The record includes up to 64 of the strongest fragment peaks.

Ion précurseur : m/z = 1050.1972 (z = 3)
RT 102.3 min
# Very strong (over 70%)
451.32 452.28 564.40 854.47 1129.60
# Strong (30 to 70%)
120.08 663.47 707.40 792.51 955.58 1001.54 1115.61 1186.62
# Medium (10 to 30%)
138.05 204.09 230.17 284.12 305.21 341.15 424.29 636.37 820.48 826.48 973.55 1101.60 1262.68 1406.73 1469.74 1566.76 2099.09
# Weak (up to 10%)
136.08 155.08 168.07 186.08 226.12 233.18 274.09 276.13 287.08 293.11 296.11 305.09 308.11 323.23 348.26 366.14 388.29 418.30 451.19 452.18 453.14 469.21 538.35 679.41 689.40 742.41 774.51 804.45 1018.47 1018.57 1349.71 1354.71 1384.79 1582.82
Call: [+304.2071]-FPSAFFQGPADLC[+57.0215]GSFC[+57.0215]YEVLK[+304.2071]
ID confidence: 0.99
Runners-up: nothing close
Modifications: a TMTpro tag on the N-terminus, carbamidomethylation on C13, carbamidomethylation on C17 and a TMTpro tag on K22; Molecular formula: C134[13C]14H216N28[15N]4O39S2; Monoisotopic mass: 3147.5695 Da; Explained intensity: 86%; Backbone bonds with an ion: 19 of 21; Source protein: Dedicator of cytokinesis 10 (Dock10, A0ABK0KZN9); Location: 1562-1583; Precursor neutral mass: 3147.570 Da; Residues the ladder does not order: P2-S3, P9-A10
Assigned peaks:
  120.08 imm F
  136.08 imm Y
  155.08 internal GP
  226.12 internal GPA
  276.13 internal FQ
  284.12 internal PAD
  287.08 internal C[+57.0215]GS-H2O
  293.11 internal YE
  305.09 internal C[+57.0215]GS
  305.21 intact tag
  308.11 internal FC[+57.0215]
  341.15 internal GPAD
  424.29 a1
  451.32 y1
  452.28 b1
  453.14 internal C[+57.0215]YE
  564.40 y2
  636.37 b3
  663.47 y3
  679.41 a4
  689.40 b4-H2O
  707.40 b4
  774.51 y4-H2O
  792.51 y4
  826.48 a5
  854.47 b5
  955.58 y5
  973.55 a6
  1001.54 b6
  1101.60 a7
  1115.61 y6
  1129.60 b7
  1186.62 b8
  1262.68 y7
  1349.71 y8
  1354.71 b10
  1406.73 y9
  1469.74 b11
  1566.76 y10
  1582.82 b12

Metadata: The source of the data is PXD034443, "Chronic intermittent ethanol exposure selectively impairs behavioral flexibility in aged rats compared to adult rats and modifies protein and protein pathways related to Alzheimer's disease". Biological source: Rattus norvegicus. Recorded for this sample: material: hippocampus; time: young adult (8 weeks old at start); tmt mix: ethanol gavage and water gavage rats; fraction: 15. Digestion enzyme: trypsin. Measured on Q Exactive HF.